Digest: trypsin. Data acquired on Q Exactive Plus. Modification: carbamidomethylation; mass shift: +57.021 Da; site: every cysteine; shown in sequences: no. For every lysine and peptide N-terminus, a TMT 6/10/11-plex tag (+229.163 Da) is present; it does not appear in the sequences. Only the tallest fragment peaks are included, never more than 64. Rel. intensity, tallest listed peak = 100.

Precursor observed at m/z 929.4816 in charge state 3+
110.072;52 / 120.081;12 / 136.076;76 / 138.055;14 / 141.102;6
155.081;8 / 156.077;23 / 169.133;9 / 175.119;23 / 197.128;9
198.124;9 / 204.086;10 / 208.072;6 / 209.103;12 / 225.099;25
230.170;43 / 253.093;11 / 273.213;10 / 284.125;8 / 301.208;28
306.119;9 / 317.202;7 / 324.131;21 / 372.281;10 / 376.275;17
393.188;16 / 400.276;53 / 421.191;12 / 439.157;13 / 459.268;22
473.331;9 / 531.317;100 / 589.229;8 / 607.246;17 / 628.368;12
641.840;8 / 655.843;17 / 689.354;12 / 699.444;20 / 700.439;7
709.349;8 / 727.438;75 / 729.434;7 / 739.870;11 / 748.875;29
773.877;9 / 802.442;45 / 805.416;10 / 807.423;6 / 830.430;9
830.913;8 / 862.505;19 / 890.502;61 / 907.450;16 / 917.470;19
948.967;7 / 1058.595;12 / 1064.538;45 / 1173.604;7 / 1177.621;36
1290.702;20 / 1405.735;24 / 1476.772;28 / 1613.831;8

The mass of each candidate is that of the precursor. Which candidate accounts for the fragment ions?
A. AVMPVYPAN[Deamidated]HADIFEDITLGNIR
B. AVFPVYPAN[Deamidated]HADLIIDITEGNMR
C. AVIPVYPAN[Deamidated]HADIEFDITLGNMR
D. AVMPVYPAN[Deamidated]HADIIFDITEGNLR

D, AVMPVYPAN[Deamidated]HADIIFDITEGNLR. b and y ion matches: 20 for A, 3 for B, 3 for C and 22 for D.

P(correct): 0.98
Identified fragments:
ion	m/z
Imm-H	110.072
Imm-F	120.081
Imm-Y	136.076
int(PV-CO)	169.133
y1	175.119
int(PV)	197.128
int(HA)	209.103
int(N[Deamidated]H-CO)	225.099
intact tag	230.170
int(N[Deamidated]H)	253.093
a1	273.213
int(PAN[Deamidated])	284.125
b1	301.208
int(AN[Deamidated]H)	324.131
a2	372.281
b2	400.276
int(N[Deamidated]HAD)	439.157
y4	459.268
b3	531.317
int(PAN[Deamidated]HAD)	607.246
b4	628.368
b10^2	655.843
y6	689.354
a5	699.444
b5	727.438
b12-H2O^2	739.870
b12^2	748.875
y7	802.442
b13^2	805.416
y14^2	807.423
a6	862.505
b6	890.502
y8	917.470
b8	1058.595
y9	1064.538
y10	1177.621
y11	1290.702
y12	1405.735
y13	1476.772
y14	1613.831